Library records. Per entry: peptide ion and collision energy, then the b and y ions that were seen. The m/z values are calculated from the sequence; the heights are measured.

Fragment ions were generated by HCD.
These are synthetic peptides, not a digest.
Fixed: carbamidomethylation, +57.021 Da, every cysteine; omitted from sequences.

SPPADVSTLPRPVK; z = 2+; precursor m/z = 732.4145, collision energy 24
147.113 3 y1
185.092 37 b2
282.145 4 b3
343.234 6 y3
353.182 14 b4
468.209 26 b5
499.335 2 y4
567.277 31 b6
596.388 54 y5
640.372 87 y12^2+
654.309 5 b7
659.362 9 b13^2+
688.898 68 y13^2+
709.472 14 y6
755.357 8 b8
810.520 17 y7
868.441 28 b9
897.552 48 y8
996.620 30 y9
1111.647 16 y10
1121.595 6 b11
1182.684 11 y11
1279.737 100 y12
1317.716 5 b13

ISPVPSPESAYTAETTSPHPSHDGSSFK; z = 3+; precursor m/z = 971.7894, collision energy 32
147.113 9 y1
201.123 10 b2
298.176 10 b3
525.267 30 y5
640.294 8 y6
777.353 9 y7
842.882 9 y16^2+
893.406 26 y17^2+
961.437 56 y9
965.494 8 b10
974.937 15 y18^2+
1010.456 12 y19^2+
1053.972 28 y20^2+
1118.493 11 y21^2+
1167.019 75 y22^2+
1195.549 19 y11
1210.536 15 y23^2+
1259.062 100 y24^2+
1282.581 9 y12
1383.629 14 y13
1484.676 10 y14
1613.719 13 y15
1785.804 8 y17

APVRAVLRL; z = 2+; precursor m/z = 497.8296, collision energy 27
132.102 14 y1
169.097 9 b2
268.166 5 b3
364.250 6 y6^2+
413.785 4 y7^2+
424.267 24 b4
432.282 100 b8^2+
462.311 7 y8^2+
500.355 5 y4
571.393 21 y5
594.372 15 b6
707.456 24 b7